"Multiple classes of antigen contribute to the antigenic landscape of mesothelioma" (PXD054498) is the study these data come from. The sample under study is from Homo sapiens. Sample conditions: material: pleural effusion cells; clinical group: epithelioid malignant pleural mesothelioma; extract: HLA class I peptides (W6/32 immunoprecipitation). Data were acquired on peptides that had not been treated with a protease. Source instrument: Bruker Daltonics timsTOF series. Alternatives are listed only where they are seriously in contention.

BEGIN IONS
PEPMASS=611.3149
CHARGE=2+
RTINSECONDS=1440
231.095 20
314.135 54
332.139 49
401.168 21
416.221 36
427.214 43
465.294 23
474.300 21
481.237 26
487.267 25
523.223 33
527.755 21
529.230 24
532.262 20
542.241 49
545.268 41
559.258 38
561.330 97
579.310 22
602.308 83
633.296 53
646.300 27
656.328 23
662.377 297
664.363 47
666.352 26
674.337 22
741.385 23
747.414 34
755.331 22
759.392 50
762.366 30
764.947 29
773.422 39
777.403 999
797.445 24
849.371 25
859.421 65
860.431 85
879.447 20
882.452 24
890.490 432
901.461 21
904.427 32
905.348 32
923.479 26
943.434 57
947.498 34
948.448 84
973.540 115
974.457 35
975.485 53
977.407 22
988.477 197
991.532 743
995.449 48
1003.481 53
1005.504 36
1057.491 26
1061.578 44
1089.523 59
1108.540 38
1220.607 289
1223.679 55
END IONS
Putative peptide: TETIDTSRVSL
Est. probability: 0.99
Modified residues: none
Share of listed intensity explained: 57%
Backbone bonds with an ion: 7 of 10
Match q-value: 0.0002
Fragment assignments:
- b2, 231.095
- b3-H2O, 314.135
- b3, 332.139
- b4-H2O, 427.214
- y4, 474.300
- y9-H2O++, 487.267
- b5-H2O, 542.241
- y5, 561.330
- p-H2O++, 602.308
- y6, 662.377
- y7-H2O, 759.392
- y7, 777.403
- y8, 890.490
- b8, 904.427
- y9, 991.532
Likely also present: PEARIYEETL, charge 2, m/z 610.81; its peaks: b7 859.421, y7 923.479, b8 988.477, b9 1089.523